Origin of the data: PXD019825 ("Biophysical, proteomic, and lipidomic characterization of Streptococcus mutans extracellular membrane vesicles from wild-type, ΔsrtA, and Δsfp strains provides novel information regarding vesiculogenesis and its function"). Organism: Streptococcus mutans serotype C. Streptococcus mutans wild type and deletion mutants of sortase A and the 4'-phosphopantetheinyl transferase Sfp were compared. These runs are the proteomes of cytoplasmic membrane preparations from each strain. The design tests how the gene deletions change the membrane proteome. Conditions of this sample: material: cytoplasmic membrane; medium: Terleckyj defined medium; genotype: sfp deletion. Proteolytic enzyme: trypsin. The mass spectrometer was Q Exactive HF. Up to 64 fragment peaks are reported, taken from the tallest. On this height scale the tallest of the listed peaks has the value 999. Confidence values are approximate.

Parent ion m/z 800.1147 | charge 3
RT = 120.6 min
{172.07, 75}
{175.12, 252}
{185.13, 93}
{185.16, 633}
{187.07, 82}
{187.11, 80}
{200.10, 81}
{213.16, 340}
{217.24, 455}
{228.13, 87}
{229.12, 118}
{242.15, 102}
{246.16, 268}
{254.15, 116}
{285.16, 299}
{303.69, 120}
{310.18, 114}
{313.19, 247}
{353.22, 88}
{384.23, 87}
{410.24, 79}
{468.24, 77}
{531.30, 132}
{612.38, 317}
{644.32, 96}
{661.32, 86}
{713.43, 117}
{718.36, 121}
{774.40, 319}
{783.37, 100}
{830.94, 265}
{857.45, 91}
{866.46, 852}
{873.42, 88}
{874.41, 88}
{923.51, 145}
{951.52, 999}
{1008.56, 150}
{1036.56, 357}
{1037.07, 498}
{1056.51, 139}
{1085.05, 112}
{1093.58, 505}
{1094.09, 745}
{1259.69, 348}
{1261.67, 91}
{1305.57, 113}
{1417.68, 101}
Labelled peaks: y_1 +R 175.12, y_2 +A 246.16, y_4 +RE 531.30, y_14 2+ 774.40, y_15 2+ +I 830.94, y_16 2+ +A 866.46, y_18 2+ +GI 951.52, y_20 2+ +GL 1036.56, y_21 2+ +N 1093.58, b_2 +VL 213.16, b_4 +NG 384.23, y_13-NH3 1417.68, y_16-H2O 2+ 857.45, b_3-NH3 310.18, a_2 185.16, internal NG 172.07, internal IA 185.13, internal EG 187.07, internal LN 228.13, internal GIA 242.15, internal LNG 285.16
Putative peptide: VLNGLGIAIISTSEGLLTDREAR
Assignment confidence: 90%
Could also be: nothing close
Modifications: none | Error: -0.2 ppm | Explained intensity: 56% | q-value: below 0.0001 | Source protein: Small ribosomal subunit protein uS8 (rpsH, Q8DS27) | Protein positions: 97-119 | Order taken from the database: V1-L2, G6-I7, I10-D19, R20-E21